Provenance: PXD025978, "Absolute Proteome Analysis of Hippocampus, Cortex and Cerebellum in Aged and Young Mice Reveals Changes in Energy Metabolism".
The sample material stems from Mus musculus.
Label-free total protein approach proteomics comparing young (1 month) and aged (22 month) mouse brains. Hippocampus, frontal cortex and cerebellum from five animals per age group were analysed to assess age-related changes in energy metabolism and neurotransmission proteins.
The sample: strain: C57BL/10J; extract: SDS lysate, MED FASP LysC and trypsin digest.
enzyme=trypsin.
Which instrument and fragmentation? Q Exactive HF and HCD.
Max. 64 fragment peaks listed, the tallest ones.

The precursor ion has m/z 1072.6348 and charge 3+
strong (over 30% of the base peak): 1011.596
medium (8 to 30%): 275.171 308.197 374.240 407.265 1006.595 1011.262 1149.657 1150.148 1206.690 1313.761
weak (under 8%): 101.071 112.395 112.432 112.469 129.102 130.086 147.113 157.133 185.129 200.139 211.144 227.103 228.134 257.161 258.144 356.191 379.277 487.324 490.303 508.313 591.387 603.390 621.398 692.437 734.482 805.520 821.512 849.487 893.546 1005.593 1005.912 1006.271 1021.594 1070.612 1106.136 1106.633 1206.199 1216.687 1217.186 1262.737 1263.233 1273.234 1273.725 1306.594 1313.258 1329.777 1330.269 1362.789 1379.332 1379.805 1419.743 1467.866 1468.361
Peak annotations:
y1 +K 147.113
y2 +Q 275.171
y3 +V 374.240
y4 +I 487.324
y18^2+ 1070.612
y19^2+ +A 1106.136
y20^2+ +S 1149.657
y21^2+ +L 1206.199
y22^2+ +L 1262.737
y23^2+ +T 1313.258
y24^2+ +V 1362.789
y26^2+ +PL 1467.866
y27^3+ +P 1011.262
b2 +LA 185.129
b6 591.387
b7 +T 692.437
b8 +L 805.520
y1-18 129.102
y1-17 130.086
y2-18 257.161
y2-17 258.144
a2 157.133
int(PPL) 308.197
int(PPLV) 407.265
int(PPLVT) 508.313
int(PPLVTL) 621.398
imm Q 101.071
y19^2+ 13C 1106.633
y22^2+ 13C 1263.233
y23^2+ 13C 1313.761
y26^2+ 13C 1468.361
Peptide matches:
#1 LAPPLVTLLSAEPELQYVALRNINLIVQK, fairly high
Protein: AP-1 complex subunit beta-1 (Ap1b1, O35643); Position in protein: 284-312; Organism: Mus musculus; Observed mass: 3214.883 Da; Order not shown by the fragments: L1-A2, P4-L5, E12-L25